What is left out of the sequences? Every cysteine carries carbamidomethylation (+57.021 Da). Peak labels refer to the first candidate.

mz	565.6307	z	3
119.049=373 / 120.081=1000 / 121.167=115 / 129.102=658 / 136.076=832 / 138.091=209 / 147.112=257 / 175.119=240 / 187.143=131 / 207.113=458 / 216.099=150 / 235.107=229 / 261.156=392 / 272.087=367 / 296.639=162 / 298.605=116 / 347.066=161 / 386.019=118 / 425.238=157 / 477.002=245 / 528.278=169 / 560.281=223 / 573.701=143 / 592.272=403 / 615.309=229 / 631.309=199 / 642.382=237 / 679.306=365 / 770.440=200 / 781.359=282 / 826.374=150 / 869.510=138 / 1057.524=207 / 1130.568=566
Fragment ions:
m/z 120.081: Imm-F
m/z 129.102: y1-H2O
m/z 147.112: y1
m/z 261.156: y2
m/z 296.639: y5 2+
m/z 528.278: y5-CH4SO
m/z 592.272: y5
m/z 615.309: y6-CH4SO
m/z 642.382: b6
m/z 679.306: y6
m/z 770.440: b7
m/z 826.374: y7
m/z 869.510: b8
Peptide: AKIDTIQVFSPSM[+15.9949]NK - highly likely; alternatively AKIDTIQVFSP[+15.9949]SMNK - less likely
PTMs: oxidation on M13 | Intensity explained: 44% | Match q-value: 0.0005 | Source protein: S-formylglutathione hydrolase FrmB (SAMN05444388_102370, A0A1M5J3D3) | Location: 20-34 | Observed mass: 1693.870 Da | Order not fixed by the main ion series: A1-I6, P11-M13

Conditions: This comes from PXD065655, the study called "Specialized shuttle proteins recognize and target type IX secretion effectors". Taxonomy: Flavobacterium johnsoniae. The sample: strain: CJ1827 (streptomycin-resistant derivative of ATCC 17061); material: cell lysate; medium: Casitone Yeast Extract (CYE); extract: anti-GFP co-immunoprecipitation after DSSO cross-linking. enzyme=trypsin. The experiment used Q Exactive Plus as its mass spectrometer. Fragment m/z values are singly charged equivalents where a charge could be assigned, and as recorded otherwise.